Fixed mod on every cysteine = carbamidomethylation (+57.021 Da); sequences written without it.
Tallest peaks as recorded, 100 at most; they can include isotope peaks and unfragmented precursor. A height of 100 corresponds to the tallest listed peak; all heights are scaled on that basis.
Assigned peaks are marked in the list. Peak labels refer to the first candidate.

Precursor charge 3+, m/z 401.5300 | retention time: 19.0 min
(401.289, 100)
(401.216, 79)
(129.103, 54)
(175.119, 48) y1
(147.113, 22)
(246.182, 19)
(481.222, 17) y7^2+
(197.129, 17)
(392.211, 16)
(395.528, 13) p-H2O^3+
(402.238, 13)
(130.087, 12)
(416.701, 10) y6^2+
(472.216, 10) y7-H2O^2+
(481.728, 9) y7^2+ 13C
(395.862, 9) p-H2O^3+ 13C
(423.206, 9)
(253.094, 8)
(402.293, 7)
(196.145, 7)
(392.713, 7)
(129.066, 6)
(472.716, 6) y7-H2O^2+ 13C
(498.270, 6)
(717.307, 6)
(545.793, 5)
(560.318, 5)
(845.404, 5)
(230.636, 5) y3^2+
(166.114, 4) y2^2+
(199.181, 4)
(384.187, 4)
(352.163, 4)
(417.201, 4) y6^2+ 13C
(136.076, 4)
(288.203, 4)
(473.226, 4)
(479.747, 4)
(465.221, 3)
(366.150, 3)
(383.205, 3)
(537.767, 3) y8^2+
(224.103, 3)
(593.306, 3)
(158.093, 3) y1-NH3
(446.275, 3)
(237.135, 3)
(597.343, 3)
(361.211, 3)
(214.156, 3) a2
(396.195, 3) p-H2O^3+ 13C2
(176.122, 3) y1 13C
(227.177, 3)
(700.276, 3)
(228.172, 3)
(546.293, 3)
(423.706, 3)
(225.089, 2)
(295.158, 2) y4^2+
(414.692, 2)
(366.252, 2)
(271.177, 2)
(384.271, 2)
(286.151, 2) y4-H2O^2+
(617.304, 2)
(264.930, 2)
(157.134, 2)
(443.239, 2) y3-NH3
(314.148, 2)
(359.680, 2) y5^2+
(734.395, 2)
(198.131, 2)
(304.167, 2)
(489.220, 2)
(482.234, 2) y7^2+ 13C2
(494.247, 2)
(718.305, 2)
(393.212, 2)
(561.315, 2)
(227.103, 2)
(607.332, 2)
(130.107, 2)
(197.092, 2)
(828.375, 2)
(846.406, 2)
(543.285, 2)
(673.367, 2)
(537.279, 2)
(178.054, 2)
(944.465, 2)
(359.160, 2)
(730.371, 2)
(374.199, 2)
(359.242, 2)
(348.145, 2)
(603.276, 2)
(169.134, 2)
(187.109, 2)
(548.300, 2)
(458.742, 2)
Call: QIENEEERR 99%
Monoisotopic mass: 1201.5687 Da | Error: -0.5 ppm | Matched intensity: 23% | Bonds covered: 8 of 8 | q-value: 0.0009 | Taxon: Bombyx mori | Precursor neutral mass: 1201.568 Da | Residues the ladder does not order: none

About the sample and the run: Sample organism: Bombyx mori. Experimental condition: material: whole animal; time: pupa, day 3 post-pupation; stage: pupa. Proteins were subjected to digestion with trypsin. MS2 spectra: HCD, acquired on Orbitrap Exploris 480.